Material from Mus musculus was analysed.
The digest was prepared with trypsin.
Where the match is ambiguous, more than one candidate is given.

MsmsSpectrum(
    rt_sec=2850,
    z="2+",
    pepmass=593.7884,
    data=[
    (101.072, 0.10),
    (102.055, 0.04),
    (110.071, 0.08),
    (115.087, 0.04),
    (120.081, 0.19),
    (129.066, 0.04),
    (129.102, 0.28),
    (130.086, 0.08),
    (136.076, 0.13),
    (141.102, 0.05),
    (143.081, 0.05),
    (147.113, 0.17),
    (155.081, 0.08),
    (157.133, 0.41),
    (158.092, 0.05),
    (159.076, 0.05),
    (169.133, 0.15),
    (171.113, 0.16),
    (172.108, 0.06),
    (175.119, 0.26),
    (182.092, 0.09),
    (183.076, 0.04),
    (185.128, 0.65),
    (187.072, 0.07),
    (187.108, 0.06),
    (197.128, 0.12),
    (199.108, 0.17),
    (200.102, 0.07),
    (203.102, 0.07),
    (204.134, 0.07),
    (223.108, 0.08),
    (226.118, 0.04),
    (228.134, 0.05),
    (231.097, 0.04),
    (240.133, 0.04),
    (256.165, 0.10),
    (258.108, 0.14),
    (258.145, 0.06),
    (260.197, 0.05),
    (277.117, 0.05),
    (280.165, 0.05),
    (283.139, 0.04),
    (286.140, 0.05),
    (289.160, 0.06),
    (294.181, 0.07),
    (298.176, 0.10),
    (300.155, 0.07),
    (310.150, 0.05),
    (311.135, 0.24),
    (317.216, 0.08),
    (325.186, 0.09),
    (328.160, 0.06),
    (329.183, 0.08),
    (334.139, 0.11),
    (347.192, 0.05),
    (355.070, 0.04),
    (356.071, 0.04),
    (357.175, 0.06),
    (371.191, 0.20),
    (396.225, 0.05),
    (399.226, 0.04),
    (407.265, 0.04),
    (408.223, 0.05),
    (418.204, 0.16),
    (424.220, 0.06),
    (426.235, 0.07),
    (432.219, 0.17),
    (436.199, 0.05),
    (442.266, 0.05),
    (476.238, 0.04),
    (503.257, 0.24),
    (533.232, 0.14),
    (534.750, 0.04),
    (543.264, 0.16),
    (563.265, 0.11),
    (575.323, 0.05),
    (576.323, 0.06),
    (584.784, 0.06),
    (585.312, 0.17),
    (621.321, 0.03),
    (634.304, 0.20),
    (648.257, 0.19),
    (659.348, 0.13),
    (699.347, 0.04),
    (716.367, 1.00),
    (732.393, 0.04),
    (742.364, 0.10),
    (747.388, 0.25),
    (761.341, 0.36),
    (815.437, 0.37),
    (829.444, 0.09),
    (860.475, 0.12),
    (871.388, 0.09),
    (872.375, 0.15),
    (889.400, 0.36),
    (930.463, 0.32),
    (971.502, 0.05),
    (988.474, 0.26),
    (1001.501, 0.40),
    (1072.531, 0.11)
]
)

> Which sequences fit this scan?
TPVQLDDEGGR [99%]

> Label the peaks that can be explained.
101.072 imm(Q) | 102.055 imm(E) | 158.092 y1-NH3+ | 171.113 a2+ | 175.119 y1+ | 199.108 b2+ | 280.165 b3-H2O+ | 289.160 y3+ | 298.176 b3+ | 325.186 int. PVQ | 357.175 int. QLD | 408.223 b4-H2O+ | 418.204 y4+ | 426.235 b4+ | 436.199 y8-H2O++ | 533.232 y5+ | 534.750 y10-NH3++ | 543.264 y10++ | 584.784 precursor-H2O++ | 648.257 y6+ | 761.341 y7+ | 871.388 y8-H2O+ | 872.375 y8-NH3+ | 889.400 y8+ | 988.474 y9+
Likely interfering peptide: QAQILASEAEK (2+), giving 147.113 y1+ | 200.102 b2+ | 328.160 b3+ | 347.192 y3+ | 476.238 y4+ | 563.265 y5+ | 634.304 y6+ | 747.388 y7+ | 860.475 y8+